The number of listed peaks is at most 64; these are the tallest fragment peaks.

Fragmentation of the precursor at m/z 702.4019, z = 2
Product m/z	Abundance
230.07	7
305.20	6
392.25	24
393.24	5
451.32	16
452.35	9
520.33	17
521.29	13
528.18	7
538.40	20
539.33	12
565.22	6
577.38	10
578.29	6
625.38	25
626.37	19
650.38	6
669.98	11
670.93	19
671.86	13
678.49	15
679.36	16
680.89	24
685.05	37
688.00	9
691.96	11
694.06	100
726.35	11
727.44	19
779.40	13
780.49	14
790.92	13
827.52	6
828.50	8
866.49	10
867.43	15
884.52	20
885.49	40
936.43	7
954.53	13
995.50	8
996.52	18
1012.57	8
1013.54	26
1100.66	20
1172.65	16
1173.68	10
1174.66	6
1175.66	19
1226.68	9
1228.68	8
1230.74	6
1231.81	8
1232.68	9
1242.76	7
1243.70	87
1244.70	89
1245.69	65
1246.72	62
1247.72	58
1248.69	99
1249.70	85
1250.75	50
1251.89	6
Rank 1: [+304.2071]-SQGTTSSK[+304.2071] (0.99)
Precursor error: -1.5 ppm; Share of listed intensity explained: 16%; Bonds covered: 7 of 7; Protein's organism: Rattus norvegicus; Residues the ladder does not order: none
Labelled peaks:
392.25 → b1
393.24 → b1 13C
451.32 → y1
520.33 → b2
538.40 → y2
577.38 → b3
625.38 → y3
650.38 → a4
678.49 → b4
726.35 → y4
779.40 → b5
827.52 → y5
866.49 → b6
884.52 → y6
936.43 → b7-NH3
995.50 → y7-NH3
1012.57 → y7

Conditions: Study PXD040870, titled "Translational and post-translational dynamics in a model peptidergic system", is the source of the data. The sample comes from Rattus norvegicus. The sample: strain: Sprague Dawley; material: supraoptic nucleus (neuronal cell bodies); group: treatments mixed within TMT plex: control and 48 h water deprivation; fraction: 12. enzyme=trypsin. The spectra come from Orbitrap Fusion Lumos, and fragmentation was by CID. Low-resolution MS/MS; allow 0.5 m/z on fragment masses.